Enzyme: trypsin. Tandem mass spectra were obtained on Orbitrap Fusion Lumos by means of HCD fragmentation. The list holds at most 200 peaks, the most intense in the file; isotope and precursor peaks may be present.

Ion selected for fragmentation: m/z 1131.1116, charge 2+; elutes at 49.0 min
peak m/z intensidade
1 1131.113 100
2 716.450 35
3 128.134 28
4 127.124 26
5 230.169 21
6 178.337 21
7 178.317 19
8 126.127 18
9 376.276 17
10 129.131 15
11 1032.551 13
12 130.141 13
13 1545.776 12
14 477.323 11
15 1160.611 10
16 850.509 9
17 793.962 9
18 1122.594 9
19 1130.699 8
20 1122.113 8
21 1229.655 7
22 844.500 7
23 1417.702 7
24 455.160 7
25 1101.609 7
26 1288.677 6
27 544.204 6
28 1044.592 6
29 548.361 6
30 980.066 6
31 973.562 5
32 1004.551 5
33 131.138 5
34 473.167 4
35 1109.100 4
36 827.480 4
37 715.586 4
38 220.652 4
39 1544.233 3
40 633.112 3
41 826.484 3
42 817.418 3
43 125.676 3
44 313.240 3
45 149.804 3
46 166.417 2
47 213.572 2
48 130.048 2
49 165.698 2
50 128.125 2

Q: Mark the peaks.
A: 376.28: y1 +K[+229.1629], 477.32: y2 +T, 548.36: y3 +A, 716.45: y5 +PA, 844.50: y6 +Q, 1101.61: y8 +QE, 1229.66: y9 +Q, 793.96: y10 2+ +K[+229.1629], 850.51: y11 2+ +L, 980.07: y14 2+ +TSA, 1044.59: y15 2+ +E, 1032.55: b7, 1160.61: b8 +Q, 1288.68: b9 +Q, 1417.70: b10 +E, 1545.78: b11 +Q, 827.48: y6-NH3, 473.17: b4-H2O, 544.20: b5-H2O, 1122.11: precursor-H2O 2+, 1122.59: precursor-NH3 2+, 1131.11: precursor 2+, 230.17: whole tag, 126.13: reporter ion, 127.12: reporter ion, 128.13: reporter ion, 128.13: reporter ion, 129.13: reporter ion, 130.14: reporter ion, 131.14: reporter ion

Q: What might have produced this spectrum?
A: [+42.0106]-METSALK[+229.1629]QQEQPAATK[+229.1629]
Conf.: 99%

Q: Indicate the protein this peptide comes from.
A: Replication factor C subunit 5 (RFC5, P40937), residues 1 to 16.

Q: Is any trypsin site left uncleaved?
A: 1, after K7.

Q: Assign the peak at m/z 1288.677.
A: That peak, m/z 1288.677, is b9: the first 9 residues (METSALKQQ), charge 1+.